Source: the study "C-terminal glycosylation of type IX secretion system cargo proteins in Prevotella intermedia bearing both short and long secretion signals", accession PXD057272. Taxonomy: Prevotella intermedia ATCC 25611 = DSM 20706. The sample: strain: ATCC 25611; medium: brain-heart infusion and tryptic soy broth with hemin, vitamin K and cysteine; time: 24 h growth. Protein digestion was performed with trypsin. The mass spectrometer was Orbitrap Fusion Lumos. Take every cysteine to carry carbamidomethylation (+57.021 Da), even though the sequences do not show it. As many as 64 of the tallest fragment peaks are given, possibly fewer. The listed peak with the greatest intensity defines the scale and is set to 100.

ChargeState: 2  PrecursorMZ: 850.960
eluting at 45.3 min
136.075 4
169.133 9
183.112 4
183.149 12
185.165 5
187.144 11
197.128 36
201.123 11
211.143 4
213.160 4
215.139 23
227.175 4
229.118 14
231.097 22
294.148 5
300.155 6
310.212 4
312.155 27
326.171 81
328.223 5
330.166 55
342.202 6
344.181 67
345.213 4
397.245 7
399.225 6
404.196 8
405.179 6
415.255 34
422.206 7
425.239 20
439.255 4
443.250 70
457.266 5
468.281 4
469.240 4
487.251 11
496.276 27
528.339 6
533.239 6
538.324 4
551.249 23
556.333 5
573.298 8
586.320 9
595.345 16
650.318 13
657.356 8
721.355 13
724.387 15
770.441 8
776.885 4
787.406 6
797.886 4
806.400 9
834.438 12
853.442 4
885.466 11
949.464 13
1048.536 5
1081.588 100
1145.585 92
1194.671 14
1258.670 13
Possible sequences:
- ITEVIPVDLAVEQM(ox)K (prob. 0.99)
Formula: C75H129N17O25S
Peak assignments: 1081.588 [y10-64]; 1145.585 [y10]; 326.171 [b3-18]; 443.250 [b4]; 344.181 [b3]; 330.166 [internal TEV]; 197.128 [b2-18]; 415.255 [a4]; 496.276 [internal PVDLA]; 312.155 [internal PVD]; 551.249 [y4]; 215.139 [b2]; 231.097 [internal TE]; 425.239 [b4-18]; 595.345 [internal PVDLAV]; 229.118 [internal EV]; 1194.671 [y11-64]; 949.464 [y8]; 650.318 [y5]; 1258.670 [y11]; 721.355 [y6]; 834.438 [y7]; 183.149 [internal IP-28]; 487.251 [y4-64]; 187.144 [a2]; 885.466 [y8-64]; 201.123 [internal EV-28]; 586.320 [y5-64]; 404.196 [y3-18]; 573.298 [y10(2+)]; 657.356 [y6-64]; 770.441 [y7-64]; 422.206 [y3]; 300.155 [internal DLA]; 405.179 [y3-17]; 399.225 [internal VDLA]; 528.339 [a5]; 342.202 [internal EVI]; 533.239 [y4-18]; 185.165 [internal VI-28]; 1048.536 [y9]; 294.148 [y2]; 556.333 [b5]; 538.324 [b5-18]; 211.143 [internal IP]; 213.160 [internal VI]; 310.212 [internal VIP]; 439.255 [internal EVIP]